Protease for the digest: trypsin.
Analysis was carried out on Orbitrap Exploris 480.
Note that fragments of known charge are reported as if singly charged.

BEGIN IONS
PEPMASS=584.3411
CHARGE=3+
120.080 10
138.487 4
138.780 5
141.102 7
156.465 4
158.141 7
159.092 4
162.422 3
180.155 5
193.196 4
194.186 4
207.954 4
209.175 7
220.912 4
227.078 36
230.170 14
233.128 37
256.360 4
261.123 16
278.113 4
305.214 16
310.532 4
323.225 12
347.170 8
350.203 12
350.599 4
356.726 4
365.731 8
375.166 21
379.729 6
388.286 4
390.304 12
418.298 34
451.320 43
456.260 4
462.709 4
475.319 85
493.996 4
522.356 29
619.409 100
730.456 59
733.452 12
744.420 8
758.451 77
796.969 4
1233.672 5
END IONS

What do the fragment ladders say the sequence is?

The 3+ precursor at m/z 584.3411 corresponds to a neutral mass of 1750.001 Da.

The y-ion series, read from the C-terminus, with a start of 19.018 (water plus a proton):
y1 451.320: +432.302 = K(+304.21)
y2 522.356: +71.036 = A
y3 619.409: +97.053 = P
y4 733.452: +114.043 = N
Interval from the last y ion to the full peptide (MH+): 1017.56 = a gap of unknown composition

From a start of one proton (1.007), the b ions read from the N-terminal end:
b1 418.298: +417.291 = L/I with the terminal +304.21
b2 475.319: +57.021 = G
b4 758.451: +283.132 = a mass that would fit P + W

Given the precursor mass, the b ion at 758.451 and the y ion at 733.452 break bonds that are 260.11 apart: a mass that would fit L/I + M(+15.99), or P + Y

These singly charged ions give only part of the sequence: (tmtpro)-LG[283.132 Da][260.11 Da]NPAK(tmtpro). L = Leu or Ile.

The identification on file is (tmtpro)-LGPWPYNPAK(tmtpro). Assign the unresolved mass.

283.132 = PW (calculated 283.132)
260.11 = PY (calculated 260.116)
Its calculated mass is 1750.006 Da, and the precursor gives 1750.001.

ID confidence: very strong
Matched peaks: y1 451.320, y2 522.356, y3 619.409, y4 733.452, b1 418.298, b2 475.319, b4 758.451, a1 390.304, a4 730.456, int(PY-CO) 233.128, int(PY) 261.123, int(YN) 278.113, int(PYN) 375.166, imm. W 159.092, cleaved tag 305.214